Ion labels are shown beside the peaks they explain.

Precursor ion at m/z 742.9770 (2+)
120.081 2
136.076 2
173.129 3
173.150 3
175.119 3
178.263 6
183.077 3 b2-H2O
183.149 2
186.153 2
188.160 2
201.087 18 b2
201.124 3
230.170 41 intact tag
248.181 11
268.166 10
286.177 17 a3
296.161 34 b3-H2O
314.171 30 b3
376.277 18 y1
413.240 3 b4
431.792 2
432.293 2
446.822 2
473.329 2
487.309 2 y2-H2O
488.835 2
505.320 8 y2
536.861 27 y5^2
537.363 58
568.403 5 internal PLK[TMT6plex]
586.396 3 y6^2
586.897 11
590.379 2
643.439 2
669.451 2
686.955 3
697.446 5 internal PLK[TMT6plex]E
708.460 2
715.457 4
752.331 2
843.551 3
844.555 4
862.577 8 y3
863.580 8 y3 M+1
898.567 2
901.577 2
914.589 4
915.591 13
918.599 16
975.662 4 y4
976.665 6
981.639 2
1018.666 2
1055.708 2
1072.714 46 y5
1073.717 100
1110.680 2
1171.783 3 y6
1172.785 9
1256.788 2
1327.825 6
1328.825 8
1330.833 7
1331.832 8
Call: [Acetyl]-ASLVPLK[TMT6plex]EK[TMT6plex]
P(correct): 99%
Other contenders: none close
Modified residues: acetylation on the N-terminus, a TMT 6/10/11-plex tag on K7 and a TMT 6/10/11-plex tag on K9
Formula: C63[13C]8H123N13[15N]2O18
Explained intensity: 45%
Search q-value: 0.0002
Protein match: ATP synthase F(0) complex subunit f, mitochondrial (Atp5mf, A0A8C2MD74)
Taxon: Cricetulus griseus
Stretches of unproven order: A1-S2

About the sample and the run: The origin of the sample is Cricetulus griseus. Conditions of this sample: tmt channels: CHO-K1-IgG cells, CHL-YN-IgG cells, lung tissue (triplicates); fraction: 12. The proteins had been digested by trypsin. Mass spectrometer Orbitrap Fusion Lumos, fragmentation HCD.